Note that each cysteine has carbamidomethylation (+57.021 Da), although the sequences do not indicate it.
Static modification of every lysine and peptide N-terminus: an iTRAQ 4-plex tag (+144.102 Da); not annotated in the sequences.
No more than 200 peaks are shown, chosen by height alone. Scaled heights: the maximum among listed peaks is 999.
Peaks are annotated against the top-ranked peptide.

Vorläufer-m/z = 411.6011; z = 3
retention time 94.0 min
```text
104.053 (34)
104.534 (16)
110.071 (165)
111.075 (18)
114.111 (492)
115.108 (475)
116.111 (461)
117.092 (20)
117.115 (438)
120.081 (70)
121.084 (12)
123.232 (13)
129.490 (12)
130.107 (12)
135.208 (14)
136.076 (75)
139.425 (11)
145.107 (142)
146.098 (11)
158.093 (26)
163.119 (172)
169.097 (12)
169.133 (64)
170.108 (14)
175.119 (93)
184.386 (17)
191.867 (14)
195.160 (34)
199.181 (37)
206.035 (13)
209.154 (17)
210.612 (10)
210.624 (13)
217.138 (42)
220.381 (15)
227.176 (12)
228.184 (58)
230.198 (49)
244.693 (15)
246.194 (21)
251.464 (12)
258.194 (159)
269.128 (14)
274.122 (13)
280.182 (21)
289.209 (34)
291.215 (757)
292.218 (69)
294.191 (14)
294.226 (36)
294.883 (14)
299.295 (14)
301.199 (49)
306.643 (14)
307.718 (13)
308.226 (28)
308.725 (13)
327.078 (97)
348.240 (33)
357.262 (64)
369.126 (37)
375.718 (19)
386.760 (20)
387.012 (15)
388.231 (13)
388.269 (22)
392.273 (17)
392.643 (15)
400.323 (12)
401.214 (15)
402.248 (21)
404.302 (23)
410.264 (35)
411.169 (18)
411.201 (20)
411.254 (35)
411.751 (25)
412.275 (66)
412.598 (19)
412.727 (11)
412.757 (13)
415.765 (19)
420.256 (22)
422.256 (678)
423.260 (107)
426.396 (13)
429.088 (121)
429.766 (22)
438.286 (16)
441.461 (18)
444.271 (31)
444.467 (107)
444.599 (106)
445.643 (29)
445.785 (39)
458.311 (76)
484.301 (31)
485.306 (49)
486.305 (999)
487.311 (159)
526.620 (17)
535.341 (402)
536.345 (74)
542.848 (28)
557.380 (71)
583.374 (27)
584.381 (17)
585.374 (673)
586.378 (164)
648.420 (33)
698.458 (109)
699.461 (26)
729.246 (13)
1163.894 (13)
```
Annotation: {"291.215": "y1 +K", "422.256": "y2 +M", "535.341": "y3 +L", "648.420": "y4 +L", "258.194": "b1 +I", "357.262": "b2 +V", "486.305": "b3 +E", "585.374": "b4 +V", "698.458": "b5 +L", "429.766": "y6-H2O 2+", "230.198": "a1", "458.311": "a3", "557.380": "a4", "199.181": "int LL-CO", "227.176": "int LL", "104.053": "immonium M", "114.111": "reporter ion", "115.108": "reporter ion", "116.111": "reporter ion", "117.115": "reporter ion", "292.218": "y1 13C", "423.260": "y2 13C", "487.311": "b3 13C", "536.345": "y3 13C", "586.378": "b4 13C", "699.461": "b5 13C"}
Sequences that fit:
1) IVEVLLMK (confident)
PTMs: only the fixed ones
Calculated mass: 1231.7818 Da
Mass error: -0.2 ppm
Matched intensity: 70%
Bond coverage: 7 of 7
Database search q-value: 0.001
Measured neutral mass: 1231.781 Da
Residues the ladder does not order: none

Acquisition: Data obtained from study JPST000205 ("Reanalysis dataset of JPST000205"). The sample comes from Homo sapiens. iTRAQ 4-plex labelled peptides from HCT116 clones, SCX fractionation, reversed-phase LC-MS/MS on LTQ Orbitrap Velos with HCD (and CID) fragmentation. Conditions of this sample: strain: HCT116; material: cells; health: colorectal cancer; itraq mix: metastatic clone (116, 117) vs non-metastatic parent clone (114, 115). Proteolysis was carried out with trypsin. Spectra were acquired on LTQ Orbitrap Velos.